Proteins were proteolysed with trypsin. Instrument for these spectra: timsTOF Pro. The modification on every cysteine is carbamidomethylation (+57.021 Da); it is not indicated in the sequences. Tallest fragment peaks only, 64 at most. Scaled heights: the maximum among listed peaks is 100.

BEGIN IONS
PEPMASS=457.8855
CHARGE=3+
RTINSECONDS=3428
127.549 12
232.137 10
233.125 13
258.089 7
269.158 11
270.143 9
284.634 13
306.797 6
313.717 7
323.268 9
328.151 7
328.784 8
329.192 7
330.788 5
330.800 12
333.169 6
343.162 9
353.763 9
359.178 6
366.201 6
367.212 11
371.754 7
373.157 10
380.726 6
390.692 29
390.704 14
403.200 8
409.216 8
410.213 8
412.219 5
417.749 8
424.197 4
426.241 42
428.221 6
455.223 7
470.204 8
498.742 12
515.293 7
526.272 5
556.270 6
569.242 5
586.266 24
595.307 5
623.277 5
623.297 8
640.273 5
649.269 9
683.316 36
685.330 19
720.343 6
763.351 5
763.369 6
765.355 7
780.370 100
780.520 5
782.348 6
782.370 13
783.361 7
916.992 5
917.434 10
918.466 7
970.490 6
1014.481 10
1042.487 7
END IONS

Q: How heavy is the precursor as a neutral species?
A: Mass (neutral) 1370.635 Da, computed as (m/z − 1.00728) × 3.

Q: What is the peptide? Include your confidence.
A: PYPPHPPCPPGR
P(correct): 99%

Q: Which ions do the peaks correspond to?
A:
ion	m/z
y2	232.14
a2	233.13
int. PC	258.09
y3	329.19
y7++	390.69
y4-NH3	409.22
y4	426.24
b4	455.22
int. PPHPP	526.27
y10++	556.27
y5-NH3	569.24
y5	586.27
y6	683.32
y7-NH3	763.35
y7	780.37
y8	917.43
y9	1014.48

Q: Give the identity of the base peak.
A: Identity of m/z 780.370: y7 - the last 7 residues (PPCPPGR), charge 1+.

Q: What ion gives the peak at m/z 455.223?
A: The peak at m/z 455.223 belongs to b4, i.e. the first 4 residues (PYPP), charge 1+.